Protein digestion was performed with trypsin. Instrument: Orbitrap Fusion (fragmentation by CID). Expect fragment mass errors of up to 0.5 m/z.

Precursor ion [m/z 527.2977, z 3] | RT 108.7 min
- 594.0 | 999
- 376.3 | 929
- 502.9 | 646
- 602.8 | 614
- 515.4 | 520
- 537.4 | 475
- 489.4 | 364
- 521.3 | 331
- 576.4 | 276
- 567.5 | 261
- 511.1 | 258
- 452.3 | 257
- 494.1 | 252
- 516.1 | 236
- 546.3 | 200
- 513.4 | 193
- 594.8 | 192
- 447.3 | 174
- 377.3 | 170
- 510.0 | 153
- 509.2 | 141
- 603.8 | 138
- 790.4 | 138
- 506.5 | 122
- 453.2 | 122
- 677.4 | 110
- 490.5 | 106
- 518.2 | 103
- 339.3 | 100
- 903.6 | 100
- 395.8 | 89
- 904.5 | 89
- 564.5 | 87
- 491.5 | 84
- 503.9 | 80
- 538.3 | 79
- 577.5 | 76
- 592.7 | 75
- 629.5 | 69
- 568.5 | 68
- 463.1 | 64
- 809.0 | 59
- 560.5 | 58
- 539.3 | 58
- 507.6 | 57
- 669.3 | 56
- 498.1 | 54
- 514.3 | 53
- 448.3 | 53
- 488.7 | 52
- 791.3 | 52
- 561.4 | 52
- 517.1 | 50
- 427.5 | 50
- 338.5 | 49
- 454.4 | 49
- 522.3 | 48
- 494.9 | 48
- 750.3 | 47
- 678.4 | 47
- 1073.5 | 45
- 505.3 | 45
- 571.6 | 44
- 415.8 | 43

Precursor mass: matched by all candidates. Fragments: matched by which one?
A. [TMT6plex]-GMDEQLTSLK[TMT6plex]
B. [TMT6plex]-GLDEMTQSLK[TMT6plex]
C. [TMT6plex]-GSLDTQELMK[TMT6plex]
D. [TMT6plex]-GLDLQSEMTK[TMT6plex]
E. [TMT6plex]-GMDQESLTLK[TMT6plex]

Choice A ([TMT6plex]-GMDEQLTSLK[TMT6plex]).

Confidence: 99%
Peak labels: 376.3 y1; 489.4 y2; 576.4 y3; 677.4 y4; 339.3 y4^2; 790.4 b5; 903.6 b6; 452.3 b6^2; 502.9 b7^2; 546.3 b8^2; 602.8 b9^2; 537.4 b8-H2O^2; 594.0 b9-H2O^2; 505.3 a3; 395.8 y5^2 or b5^2; 515.4 b3-H2O or y7-H2O^2; 521.3 parent-H2O^3; 377.3 y1+i; 490.5 y2+i; 577.5 y3+i; 678.4 y4+i; 791.3 b5+i